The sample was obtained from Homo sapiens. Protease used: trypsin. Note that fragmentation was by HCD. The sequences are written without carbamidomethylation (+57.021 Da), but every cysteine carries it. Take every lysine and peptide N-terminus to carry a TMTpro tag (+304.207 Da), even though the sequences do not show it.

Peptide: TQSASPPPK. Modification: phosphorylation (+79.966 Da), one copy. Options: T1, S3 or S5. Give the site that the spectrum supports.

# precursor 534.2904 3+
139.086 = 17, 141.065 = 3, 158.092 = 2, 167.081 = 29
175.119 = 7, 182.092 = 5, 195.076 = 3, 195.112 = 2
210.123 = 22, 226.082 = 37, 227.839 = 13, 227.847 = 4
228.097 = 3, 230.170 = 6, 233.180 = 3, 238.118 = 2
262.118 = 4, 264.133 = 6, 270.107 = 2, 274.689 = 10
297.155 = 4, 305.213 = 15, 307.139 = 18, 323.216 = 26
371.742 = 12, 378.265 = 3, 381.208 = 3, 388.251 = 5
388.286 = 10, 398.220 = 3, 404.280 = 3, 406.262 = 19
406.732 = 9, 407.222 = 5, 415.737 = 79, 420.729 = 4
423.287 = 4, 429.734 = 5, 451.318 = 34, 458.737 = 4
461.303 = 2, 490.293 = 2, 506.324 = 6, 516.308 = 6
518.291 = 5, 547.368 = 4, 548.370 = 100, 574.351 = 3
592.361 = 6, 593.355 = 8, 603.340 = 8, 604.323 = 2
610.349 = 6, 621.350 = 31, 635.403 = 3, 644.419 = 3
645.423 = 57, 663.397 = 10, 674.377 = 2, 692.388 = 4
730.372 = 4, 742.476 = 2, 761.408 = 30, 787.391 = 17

Site = S5; peptide = TQSAS(ph)PPPK. Fits S5, not S3: b3 at 621.350 and b4 at 692.388. The signal assigned to b3 at 621.350 and b4 at 692.388 is compatible with S5 and not with T1.

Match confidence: 99%
Interpreted peaks:
| m/z | ion |
|---|---|
| 451.318 | y1 |
| 548.370 | y2 |
| 274.689 | y2++ |
| 645.423 | y3 |
| 323.216 | y3++ |
| 742.476 | y4 |
| 371.742 | y4++ |
| 406.262 | b1 |
| 621.350 | b3 |
| 692.388 | b4 |
| 516.308 | b2-H2O |
| 603.340 | b3-H2O |
| 604.323 | b3-NH3 |
| 674.377 | b4-H2O |
| 761.408 | b5-H3PO4 |
| 378.265 | a1 |
| 506.324 | a2 |
| 593.355 | a3 |
| 195.112 | internal-PP |
| 305.213 | cleaved tag |